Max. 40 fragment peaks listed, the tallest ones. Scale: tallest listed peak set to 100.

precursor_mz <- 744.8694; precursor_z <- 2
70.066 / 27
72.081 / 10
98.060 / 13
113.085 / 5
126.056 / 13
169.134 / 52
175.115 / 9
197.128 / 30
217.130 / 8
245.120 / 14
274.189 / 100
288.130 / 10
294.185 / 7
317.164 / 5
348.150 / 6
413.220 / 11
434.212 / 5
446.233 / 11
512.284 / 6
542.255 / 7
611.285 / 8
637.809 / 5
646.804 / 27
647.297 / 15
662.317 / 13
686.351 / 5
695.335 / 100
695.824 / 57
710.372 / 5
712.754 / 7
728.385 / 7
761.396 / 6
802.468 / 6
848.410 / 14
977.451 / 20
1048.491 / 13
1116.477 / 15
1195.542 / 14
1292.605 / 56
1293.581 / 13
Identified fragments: 175.115 [y1 +R], 274.189 [y2 +V], 446.233 [y4 +GD], 662.317 [y6 +SE], 761.396 [y7 +V], 848.410 [y8 +S], 977.451 [y9 +E], 1048.491 [y10 +A], 1195.542 [y11 +F], 1292.605 [y12 +P], 646.804 [y12 2+], 695.335 [y13 2+ +P], 197.128 [b2 +VP], 294.185 [b3 +P], 512.284 [b5 +FA], 728.385 [b7 +ES], 637.809 [y12-H2O 2+], 686.351 [y13-H2O 2+], 710.372 [b7-H2O], 169.134 [a2], 348.150 [int. FAE], 413.220 [int. PPFA], 542.255 [int. PPFAE], 70.066 [imm(P)], 72.081 [imm(V)], 647.297 [y12 2+ 13C]
Assignment: VPPFAESVSEGDVR, 99%
Modified residues: none
Theoretical neutral mass: 1487.7256 Da
Error: -0.9 ppm
Termini: one end was not made by the enzyme

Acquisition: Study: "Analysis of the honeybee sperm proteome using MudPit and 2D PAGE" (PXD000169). The sample analysed here came from Apis mellifera. Semen from mature males pooled, sperm pelleted by repeated centrifugation in Hayes solution; trypsin digestion; MudPIT: strong cation exchange then C18 reverse-phase HPLC on Agilent QTOF; 2D PAGE spots on C18 with Agilent ion trap. Experimental condition: material: sperm; time: adult male, 2-3 weeks after emergence; method: MudPIT, strong cation exchange then C18, Agilent QTOF. Enzymatic digestion was performed using trypsin.